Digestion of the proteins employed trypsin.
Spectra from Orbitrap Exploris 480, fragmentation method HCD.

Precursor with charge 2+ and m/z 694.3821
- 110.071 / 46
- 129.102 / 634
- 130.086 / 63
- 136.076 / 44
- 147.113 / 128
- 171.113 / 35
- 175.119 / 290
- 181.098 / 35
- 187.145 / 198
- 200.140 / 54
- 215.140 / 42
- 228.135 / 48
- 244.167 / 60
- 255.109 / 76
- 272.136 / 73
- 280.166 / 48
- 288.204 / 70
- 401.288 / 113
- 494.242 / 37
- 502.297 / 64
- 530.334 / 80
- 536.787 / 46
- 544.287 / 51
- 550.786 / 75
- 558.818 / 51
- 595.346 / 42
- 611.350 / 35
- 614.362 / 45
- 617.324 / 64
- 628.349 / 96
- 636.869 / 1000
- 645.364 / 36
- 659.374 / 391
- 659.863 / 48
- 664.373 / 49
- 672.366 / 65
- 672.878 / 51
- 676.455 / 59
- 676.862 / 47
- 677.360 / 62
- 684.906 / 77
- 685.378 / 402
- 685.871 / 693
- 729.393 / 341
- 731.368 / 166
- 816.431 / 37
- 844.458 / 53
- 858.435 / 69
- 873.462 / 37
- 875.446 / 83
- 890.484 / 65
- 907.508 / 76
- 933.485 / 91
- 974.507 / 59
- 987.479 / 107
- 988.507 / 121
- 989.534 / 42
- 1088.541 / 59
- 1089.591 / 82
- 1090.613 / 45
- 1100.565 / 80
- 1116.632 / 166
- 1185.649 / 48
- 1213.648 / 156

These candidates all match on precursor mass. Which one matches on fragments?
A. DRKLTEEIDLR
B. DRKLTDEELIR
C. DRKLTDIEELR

DRKLTDEELIR, candidate B. The b and y ions that match come to 12 for A, 18 for B and 13 for C.

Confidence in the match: very strong, 99%
What each peak is:
* 175.119 = y1
* 187.145 = internal LT-CO
* 215.140 = internal LT
* 255.109 = b2-NH3
* 272.136 = b2
* 288.204 = y2
* 401.288 = y3
* 494.242 = b8²⁺
* 530.334 = y4
* 550.786 = b9²⁺
* 558.818 = y9²⁺
* 614.362 = b5
* 636.869 = y10²⁺
* 659.374 = y5
* 685.378 = parent-H2O²⁺
* 685.871 = parent-NH3²⁺
* 729.393 = b6
* 858.435 = b7
* 875.446 = y7
* 987.479 = b8
* 1100.565 = b9
* 1116.632 = y9
* 1185.649 = a10
* 1213.648 = b10